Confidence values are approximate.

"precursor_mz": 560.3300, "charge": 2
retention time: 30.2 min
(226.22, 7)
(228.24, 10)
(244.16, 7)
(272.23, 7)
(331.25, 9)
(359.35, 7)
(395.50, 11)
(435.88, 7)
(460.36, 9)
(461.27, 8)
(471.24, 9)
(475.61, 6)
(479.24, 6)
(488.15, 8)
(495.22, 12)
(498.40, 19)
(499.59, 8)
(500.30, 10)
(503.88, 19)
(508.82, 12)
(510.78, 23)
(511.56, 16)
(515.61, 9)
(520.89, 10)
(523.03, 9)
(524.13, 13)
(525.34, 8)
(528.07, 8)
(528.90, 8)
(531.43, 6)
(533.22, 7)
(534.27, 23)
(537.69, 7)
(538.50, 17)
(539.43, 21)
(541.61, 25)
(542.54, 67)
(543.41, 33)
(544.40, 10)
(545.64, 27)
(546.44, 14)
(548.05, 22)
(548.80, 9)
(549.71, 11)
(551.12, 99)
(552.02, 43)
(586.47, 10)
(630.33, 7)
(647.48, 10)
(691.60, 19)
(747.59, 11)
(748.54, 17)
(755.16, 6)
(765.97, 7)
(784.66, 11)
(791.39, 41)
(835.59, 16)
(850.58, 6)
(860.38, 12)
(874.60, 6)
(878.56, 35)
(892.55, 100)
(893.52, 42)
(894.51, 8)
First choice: VKGSTIYVPR
Est. probability: 0.99
Other contenders: none close
Molecular formula: C51H86N14O14 | Precursor mass error: +0.6 ppm | Intensity explained: 31% | Cleavages seen: 6 of 9 | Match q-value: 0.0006 | Source protein: Flagellar M-ring protein (fliF, A0A9P3U153) | Species: Clostridioides difficile | Neutral mass: 1118.645 Da | Order not shown by the fragments: V1-K2, Y7-V8, P9-R10
Explained peaks: 272.23 -> y2; 534.27 -> y4; 647.48 -> y5; 748.54 -> y6; 835.59 -> y7; 892.55 -> y8; 228.24 -> b2; 586.47 -> b6; 630.33 -> y5-17; 874.60 -> y8-18; 551.12 -> parent-18^2+; 893.52 -> y8 M+1

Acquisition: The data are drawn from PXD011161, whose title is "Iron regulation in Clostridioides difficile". The origin of the sample is Clostridioides difficile 050-P50-2011. Experimental condition: material: cells (cytoplasmic proteome); genotype: wild type; treatment: high iron; dose: 15 µM iron; time: exponential growth phase; medium: Clostridium difficile minimal medium (CDMM). Proteolysis was carried out with trypsin. Instrument: LTQ Orbitrap Elite (fragmentation by CID). Fragment tolerance: 0.5 m/z.